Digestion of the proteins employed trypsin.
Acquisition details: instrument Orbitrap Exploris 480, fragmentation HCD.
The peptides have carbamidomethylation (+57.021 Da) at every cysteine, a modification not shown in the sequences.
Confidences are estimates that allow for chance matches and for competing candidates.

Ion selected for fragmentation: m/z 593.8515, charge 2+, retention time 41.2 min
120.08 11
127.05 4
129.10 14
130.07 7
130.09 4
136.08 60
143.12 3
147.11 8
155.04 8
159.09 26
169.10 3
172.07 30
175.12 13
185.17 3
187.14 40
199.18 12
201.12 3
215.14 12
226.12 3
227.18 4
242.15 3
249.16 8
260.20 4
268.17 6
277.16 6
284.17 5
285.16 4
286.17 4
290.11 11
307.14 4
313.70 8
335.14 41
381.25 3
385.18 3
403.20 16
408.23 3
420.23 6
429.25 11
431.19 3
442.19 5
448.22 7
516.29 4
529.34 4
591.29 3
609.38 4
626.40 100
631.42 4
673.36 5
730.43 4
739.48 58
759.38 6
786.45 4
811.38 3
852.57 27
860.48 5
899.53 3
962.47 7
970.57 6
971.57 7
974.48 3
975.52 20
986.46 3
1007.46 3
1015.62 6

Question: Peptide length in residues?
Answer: Length: 11 residues.

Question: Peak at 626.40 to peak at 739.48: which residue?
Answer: The gap is 113.08, which matches leucine or isoleucine (L/I), residue mass 113.08.

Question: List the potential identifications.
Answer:
- GNYILPAVIAR (firm)

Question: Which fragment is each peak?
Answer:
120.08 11 ?
127.05 4 ?
129.10 14 ?
130.07 7 ?
130.09 4 ?
136.08 60 imm(Y)
143.12 3 ?
147.11 8 ?
155.04 8 b2-NH3
159.09 26 ?
169.10 3 PA internal
172.07 30 b2
175.12 13 y1
185.17 3 ?
187.14 40 ?
199.18 12 IL-CO internal
201.12 3 ?
215.14 12 ?
226.12 3 ?
227.18 4 IL internal
242.15 3 ?
249.16 8 YI-CO internal
260.20 4 ?
268.17 6 PAV internal
277.16 6 YI internal
284.17 5 ?
285.16 4 ?
286.17 4 ?
290.11 11 ?
307.14 4 a3
313.70 8 y6²⁺
335.14 41 b3
381.25 3 LPAV internal
385.18 3 ?
403.20 16 ?
408.23 3 ?
420.23 6 a4
429.25 11 ?
431.19 3 b4-NH3
442.19 5 ?
448.22 7 b4
516.29 4 ?
529.34 4 y5
591.29 3 ?
609.38 4 y6-NH3
626.40 100 y6
631.42 4 ?
673.36 5 ?
730.43 4 ?
739.48 58 y7
759.38 6 ?
786.45 4 ?
811.38 3 ?
852.57 27 y8
860.48 5 ?
899.53 3 ?
962.47 7 ?
970.57 6 ?
971.57 7 ?
974.48 3 ?
975.52 20 ?
986.46 3 ?
1007.46 3 ?
1015.62 6 y9

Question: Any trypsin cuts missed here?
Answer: Zero.

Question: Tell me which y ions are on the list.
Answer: y1, y5, y6, y7, y8 and y9.